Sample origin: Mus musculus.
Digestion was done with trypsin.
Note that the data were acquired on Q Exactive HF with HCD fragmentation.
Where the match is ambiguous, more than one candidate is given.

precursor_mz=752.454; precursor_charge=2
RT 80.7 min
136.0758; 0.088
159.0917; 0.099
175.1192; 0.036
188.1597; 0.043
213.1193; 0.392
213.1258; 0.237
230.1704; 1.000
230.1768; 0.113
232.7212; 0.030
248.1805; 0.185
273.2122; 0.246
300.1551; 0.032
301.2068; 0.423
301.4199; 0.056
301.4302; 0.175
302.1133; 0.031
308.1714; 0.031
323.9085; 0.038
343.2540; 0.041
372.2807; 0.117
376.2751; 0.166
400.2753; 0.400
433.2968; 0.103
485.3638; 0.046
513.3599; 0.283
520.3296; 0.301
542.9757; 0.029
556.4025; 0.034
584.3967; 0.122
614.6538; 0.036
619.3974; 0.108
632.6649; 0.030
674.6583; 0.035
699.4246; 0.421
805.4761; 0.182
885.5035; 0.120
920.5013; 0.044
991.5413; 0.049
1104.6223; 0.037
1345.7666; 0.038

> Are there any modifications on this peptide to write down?
Yes, modified as follows: a TMT 6/10/11-plex tag on the N-terminus and a TMT 6/10/11-plex tag on K10.

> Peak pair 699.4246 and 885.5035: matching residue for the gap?
The interval measures 186.0789 and matches tryptophan (W), residue mass 186.0793.

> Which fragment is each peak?
y1: 376.2751
y2: 433.2968
y3: 520.3296
y4: 619.3974
y5: 805.4761
y6: 920.5013
y7: 991.5413
y8: 1104.6223
b1: 301.2068
b2: 400.2753
b3: 513.3599
b4: 584.3967
b5: 699.4246
b6: 885.5035
a1: 273.2122
a2: 372.2807
a3: 485.3638
a4: 556.4025
LAD internal: 300.1551
DW internal: 302.1133
imm(W): 159.0917
cleaved tag: 230.1704

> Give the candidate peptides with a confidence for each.
  (tmt)-AVLADWVSGK(tmt) | very strong, 99%

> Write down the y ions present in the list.
y1, y2, y3, y4, y5, y6, y7 and y8.

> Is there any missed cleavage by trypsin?
Zero.